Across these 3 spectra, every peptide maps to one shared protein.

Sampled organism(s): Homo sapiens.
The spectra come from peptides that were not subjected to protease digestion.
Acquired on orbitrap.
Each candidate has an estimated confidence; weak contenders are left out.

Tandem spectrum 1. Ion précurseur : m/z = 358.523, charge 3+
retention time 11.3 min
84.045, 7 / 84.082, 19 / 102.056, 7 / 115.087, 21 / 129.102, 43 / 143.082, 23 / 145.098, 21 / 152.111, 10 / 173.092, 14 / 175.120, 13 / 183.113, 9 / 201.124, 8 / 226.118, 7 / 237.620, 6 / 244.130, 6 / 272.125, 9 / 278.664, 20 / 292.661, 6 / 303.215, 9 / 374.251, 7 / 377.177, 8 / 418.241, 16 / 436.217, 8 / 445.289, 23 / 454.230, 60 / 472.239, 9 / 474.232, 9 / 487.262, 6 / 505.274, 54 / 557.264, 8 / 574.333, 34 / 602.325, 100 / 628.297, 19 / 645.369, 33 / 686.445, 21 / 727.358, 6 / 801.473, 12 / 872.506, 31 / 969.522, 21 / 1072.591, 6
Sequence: EVKDPSDRK
Match confidence: 90%
Matched peaks: 303.22 (y2 +RK); 152.11 (y2++); 418.24 (y3 +D); 505.27 (y4 +S); 602.33 (y5 +P); 472.24 (b4); 129.10 (y1-H2O); 487.26 (y4-H2O); 292.66 (y5-H2O++); 454.23 (b4-H2O); 377.18 (b7-H2O++); 102.06 (a1); 201.12 (a2); 84.05 (immonium E-H2O); 84.08 (immonium K-NH3)

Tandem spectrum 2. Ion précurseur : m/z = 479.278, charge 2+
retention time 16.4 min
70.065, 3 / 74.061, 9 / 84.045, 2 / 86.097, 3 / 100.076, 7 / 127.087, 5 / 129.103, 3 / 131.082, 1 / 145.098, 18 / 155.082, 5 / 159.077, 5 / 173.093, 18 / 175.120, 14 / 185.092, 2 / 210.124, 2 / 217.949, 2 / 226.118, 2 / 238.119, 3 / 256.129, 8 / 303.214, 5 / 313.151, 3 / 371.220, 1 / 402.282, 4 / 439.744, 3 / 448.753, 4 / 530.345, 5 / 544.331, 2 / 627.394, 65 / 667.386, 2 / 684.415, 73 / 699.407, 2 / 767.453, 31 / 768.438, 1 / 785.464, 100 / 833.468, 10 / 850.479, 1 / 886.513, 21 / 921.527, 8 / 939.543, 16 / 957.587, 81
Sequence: ATTGPQVKR
Match confidence: 99%
Matched peaks: 175.12 (y1 +R); 303.21 (y2 +K); 402.28 (y3 +V); 530.35 (y4 +Q); 627.39 (y5 +P); 684.42 (y6 +G); 785.46 (y7 +T); 886.51 (y8 +T); 173.09 (b2 +AT); 667.39 (y6-NH3); 767.45 (y7-H2O); 768.44 (y7-NH3); 155.08 (b2-H2O); 256.13 (b3-H2O); 313.15 (b4-H2O); 145.10 (a2); 131.08 (internal TG-CO); 159.08 (internal TG); 226.12 (internal PQ); 70.07 (immonium P); 74.06 (immonium T); 84.05 (immonium Q-NH3)

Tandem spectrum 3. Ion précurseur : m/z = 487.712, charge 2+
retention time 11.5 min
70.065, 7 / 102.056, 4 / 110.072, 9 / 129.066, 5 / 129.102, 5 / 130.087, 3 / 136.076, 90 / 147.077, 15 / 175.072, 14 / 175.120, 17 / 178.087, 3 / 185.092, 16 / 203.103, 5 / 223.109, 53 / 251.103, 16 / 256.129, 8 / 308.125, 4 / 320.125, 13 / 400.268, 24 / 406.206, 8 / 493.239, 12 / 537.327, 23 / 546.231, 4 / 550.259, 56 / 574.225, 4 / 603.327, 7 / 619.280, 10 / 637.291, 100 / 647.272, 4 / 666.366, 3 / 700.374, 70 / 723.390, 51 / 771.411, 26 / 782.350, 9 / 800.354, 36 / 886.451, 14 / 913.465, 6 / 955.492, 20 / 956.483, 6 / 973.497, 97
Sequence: SSYSGSGSSR
Match confidence: 99%
Matched peaks: 175.12 (y1 +R); 406.21 (y4 +GSS); 493.24 (y5 +S); 550.26 (y6 +G); 637.29 (y7 +S); 800.35 (y8 +Y); 175.07 (b2 +SS); 619.28 (y7-H2O); 782.35 (y8-H2O); 320.13 (b3-H2O); 147.08 (a2); 223.11 (internal SY-CO); 251.10 (internal SY); 308.13 (internal YSG); 136.08 (immonium Y)

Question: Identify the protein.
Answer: Zinc finger CCCH domain-containing protein 18 (ZC3H18, Q86VM9).

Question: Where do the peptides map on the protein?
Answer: EVKDPSDRK (209-217), ATTGPQVKR (503-511), SSYSGSGSSR (562-571).

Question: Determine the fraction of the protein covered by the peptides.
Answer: The peptides cover 28 of the 953 residues, i.e. 3%.